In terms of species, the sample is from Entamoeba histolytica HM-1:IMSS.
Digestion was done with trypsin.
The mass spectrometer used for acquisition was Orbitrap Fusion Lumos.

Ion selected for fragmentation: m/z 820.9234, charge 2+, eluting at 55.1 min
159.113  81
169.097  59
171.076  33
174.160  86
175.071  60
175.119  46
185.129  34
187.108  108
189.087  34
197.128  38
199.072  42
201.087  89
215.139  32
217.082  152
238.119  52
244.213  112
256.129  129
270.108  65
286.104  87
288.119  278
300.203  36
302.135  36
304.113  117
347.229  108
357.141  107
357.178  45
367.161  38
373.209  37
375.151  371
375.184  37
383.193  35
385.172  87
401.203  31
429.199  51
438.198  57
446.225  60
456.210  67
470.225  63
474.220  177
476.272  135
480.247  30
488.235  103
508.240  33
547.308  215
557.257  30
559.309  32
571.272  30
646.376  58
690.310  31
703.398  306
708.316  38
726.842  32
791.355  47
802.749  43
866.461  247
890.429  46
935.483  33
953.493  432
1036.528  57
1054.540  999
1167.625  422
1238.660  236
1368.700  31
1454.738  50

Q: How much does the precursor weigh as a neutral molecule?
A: Computed: 1639.832 Da. Method: (m/z − 1.00728) × 2.

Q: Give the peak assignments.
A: y10 1054.540; y9 953.493; y11 1167.625; int. SSEA 375.151; y7 703.398; int. SEA 288.119; y8 866.461; y12 1238.660; y5 547.308; b5 474.220; int. SE 217.082; y4 476.272; b3-H2O 256.129; int. SSE 304.113; b2 187.108; y3 347.229; int. EA 201.087; int. SSE-H2O 286.104; b4-H2O 385.172; a2 159.113; b5-H2O 456.210; int. SEA-H2O 270.108; int. SS 175.071; a5 446.225; b2-H2O 169.097; y6 646.376; y10-H2O 1036.528; y14 1454.738; int. GVAE 357.178; int. SE-H2O 199.072; int. IT-H2O 197.128; int. AITS 373.209; int. AET 302.135; int. AI 185.129; int. TS 189.087; int. TS-H2O 171.076; y9-H2O 935.483; int. IT 215.139; int. SEAI 401.203

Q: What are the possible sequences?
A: VSSEAITSYGVAETVK 99%

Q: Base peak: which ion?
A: The ion y10 gives the peak at m/z 1054.540; it corresponds to the last 10 residues (TSYGVAETVK), charge 1+.

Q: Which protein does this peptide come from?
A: Coronin (EHI_122800, C4M5M6), residues 215 to 230.

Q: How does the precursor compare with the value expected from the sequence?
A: That is an error of +1.1 ppm, since the calculated m/z is 820.9225.